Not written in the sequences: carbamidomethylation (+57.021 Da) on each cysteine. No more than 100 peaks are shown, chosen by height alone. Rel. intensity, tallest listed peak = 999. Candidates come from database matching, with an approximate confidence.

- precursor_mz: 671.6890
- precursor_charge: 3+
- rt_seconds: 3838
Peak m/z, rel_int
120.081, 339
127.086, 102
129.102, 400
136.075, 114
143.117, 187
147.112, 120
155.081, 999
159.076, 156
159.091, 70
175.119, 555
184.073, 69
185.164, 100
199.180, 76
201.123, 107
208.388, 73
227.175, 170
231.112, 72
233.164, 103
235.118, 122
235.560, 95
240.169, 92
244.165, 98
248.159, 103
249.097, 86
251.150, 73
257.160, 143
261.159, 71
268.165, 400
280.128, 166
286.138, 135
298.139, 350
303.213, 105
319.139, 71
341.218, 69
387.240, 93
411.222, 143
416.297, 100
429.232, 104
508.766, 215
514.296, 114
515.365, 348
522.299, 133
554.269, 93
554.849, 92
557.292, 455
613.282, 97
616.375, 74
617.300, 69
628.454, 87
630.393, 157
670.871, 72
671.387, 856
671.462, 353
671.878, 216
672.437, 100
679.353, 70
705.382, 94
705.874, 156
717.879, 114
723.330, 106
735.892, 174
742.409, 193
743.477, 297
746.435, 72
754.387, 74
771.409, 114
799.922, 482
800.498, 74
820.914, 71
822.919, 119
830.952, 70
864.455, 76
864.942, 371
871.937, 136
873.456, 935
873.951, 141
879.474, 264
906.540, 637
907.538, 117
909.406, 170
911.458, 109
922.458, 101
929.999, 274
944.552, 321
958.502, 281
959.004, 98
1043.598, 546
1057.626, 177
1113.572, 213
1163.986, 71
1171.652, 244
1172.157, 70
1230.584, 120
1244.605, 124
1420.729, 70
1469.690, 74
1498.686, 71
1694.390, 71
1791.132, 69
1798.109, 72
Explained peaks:
- 175.119: y(1)
- 303.213: y(2)
- 416.297: y(3)
- 515.365: y(4)
- 630.393: y(5)
- 743.477: y(6)
- 906.540: y(7)
- 1043.598: y(8)
- 522.299: y(8)(2+)
- 1171.652: y(9)
- 771.409: y(12)(2+)
- 799.922: y(13)(2+)
- 873.456: y(14)(2+)
- 929.999: y(15)(2+)
- 958.502: y(16)(2+)
- 155.081: b(2)
- 268.165: b(3)
- 554.269: b(10)(2+)
- 705.382: y(11)-H2O(2+)
- 705.874: y(11)-NH3(2+)
- 864.455: y(14)-H2O(2+)
- 864.942: y(14)-NH3(2+)
- 911.458: b(16)-NH3(2+)
- 127.086: a(2)
- 240.169: a(3)
- 233.164: int(IF-CO)
- 261.159: int(IF)
- 319.139: int(FGN)
- 120.081: Imm-F
- 136.075: Imm-Y
- 873.951: y(14)(2+)+i
- 907.538: y(7)+i
- 959.004: y(16)(2+)+i
Sequences that fit: {"PGIFGNQQQHYLDVIKR": "very likely"}
PTMs: none
Calculated monoisotopic mass: 2012.0592 Da
Precursor error: -7.0 ppm
Matched intensity: 48%
Backbone bonds with an ion: 14 of 16
Protein match: Importin-5 (IPO5, O00410)
Organism: Homo sapiens
Precursor neutral mass: 2012.045 Da

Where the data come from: The sample material stems from Homo sapiens. Sample conditions: clinical group: histologically normal; time: fetal; material: testis; extract: basic reversed-phase peptide fractionation; method: basic reversed-phase fractionation, LTQ Orbitrap Elite; fraction: 03. Fragmentation by HCD.